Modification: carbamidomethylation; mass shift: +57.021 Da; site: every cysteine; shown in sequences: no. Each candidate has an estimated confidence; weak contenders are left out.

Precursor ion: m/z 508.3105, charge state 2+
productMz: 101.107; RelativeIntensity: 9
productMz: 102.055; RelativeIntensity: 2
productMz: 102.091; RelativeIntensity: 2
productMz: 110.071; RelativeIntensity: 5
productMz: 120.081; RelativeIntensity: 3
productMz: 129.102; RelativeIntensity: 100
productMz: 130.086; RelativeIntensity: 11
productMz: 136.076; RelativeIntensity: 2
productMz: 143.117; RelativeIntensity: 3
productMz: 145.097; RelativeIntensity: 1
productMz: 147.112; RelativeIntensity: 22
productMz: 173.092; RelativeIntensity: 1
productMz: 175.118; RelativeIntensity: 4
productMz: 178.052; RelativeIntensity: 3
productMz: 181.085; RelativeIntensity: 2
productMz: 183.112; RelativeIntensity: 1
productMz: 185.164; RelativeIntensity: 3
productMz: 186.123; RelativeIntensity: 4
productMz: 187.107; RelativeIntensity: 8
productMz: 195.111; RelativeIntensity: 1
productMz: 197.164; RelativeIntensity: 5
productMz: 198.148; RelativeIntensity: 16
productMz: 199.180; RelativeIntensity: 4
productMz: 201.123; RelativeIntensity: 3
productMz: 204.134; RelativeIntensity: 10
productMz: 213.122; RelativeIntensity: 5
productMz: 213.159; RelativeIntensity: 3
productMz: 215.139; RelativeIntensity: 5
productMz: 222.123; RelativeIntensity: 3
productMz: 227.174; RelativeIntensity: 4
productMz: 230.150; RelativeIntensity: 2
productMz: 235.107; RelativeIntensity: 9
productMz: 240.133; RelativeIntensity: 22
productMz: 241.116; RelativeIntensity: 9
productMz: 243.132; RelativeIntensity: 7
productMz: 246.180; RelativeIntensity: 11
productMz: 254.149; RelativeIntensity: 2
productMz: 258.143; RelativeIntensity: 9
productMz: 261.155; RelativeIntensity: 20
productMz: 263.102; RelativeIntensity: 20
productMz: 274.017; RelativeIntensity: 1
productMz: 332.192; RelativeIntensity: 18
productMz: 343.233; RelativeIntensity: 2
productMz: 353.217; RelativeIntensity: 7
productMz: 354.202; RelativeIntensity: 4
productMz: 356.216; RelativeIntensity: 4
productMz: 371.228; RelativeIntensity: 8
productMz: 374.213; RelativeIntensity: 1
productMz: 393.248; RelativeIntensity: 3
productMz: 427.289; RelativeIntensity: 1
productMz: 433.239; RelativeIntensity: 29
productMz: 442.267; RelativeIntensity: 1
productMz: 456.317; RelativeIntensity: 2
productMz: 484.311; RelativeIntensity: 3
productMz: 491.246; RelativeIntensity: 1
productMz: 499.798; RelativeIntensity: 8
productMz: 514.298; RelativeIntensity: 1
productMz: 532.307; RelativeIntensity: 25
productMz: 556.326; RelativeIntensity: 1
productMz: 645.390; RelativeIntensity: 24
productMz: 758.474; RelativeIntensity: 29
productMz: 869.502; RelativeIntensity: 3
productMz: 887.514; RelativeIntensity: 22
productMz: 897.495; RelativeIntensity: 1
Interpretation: KEIIVTAGGK
Confidence in the match: 0.99
Modifications: none
Formula: C45H82N12O14
Error: -0.9 ppm
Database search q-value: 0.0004
Precursor neutral mass: 1014.606 Da
Order taken from the database: none
Matched peaks:
101.107	a1
102.055	immonium E
129.102	y1-H2O
130.086	y1-NH3
145.097	internal TA-CO
147.112	y1
173.092	internal TA
183.112	internal VT-H2O
185.164	internal IV-CO
186.123	y2-H2O
187.107	y2-NH3
199.180	internal II-CO
201.123	internal VT
204.134	y2
213.159	internal IV
215.139	internal EI-CO
227.174	internal II
230.150	a2
240.133	b2-H2O
241.116	b2-NH3
243.132	internal EI
258.143	b2
261.155	y3
332.192	y4
343.233	a3
353.217	b3-H2O
354.202	b3-NH3
356.216	internal EII
371.228	b3
427.289	internal IIVT
433.239	y5
456.317	a4
484.311	b4
499.798	prec-NH3++
514.298	y6-H2O
532.307	y6
645.390	y7
758.474	y8
869.502	b9
887.514	y9

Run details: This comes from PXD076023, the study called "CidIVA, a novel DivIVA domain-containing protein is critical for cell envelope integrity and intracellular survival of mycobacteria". The study examines the function of DivIVA-domain proteins of Mycobacterium smegmatis, here the interaction partners of Msm5083 in lipid biogenesis. Anti-FLAG immunoprecipitates from a strain expressing 3XFLAG-tagged Msm5083 and from a control strain carrying the empty 3XFLAG vector, both grown 12 h, were compared in four biological replicates each. Digestion protease: trypsin. Spectra from orbitrap, fragmentation method HCD.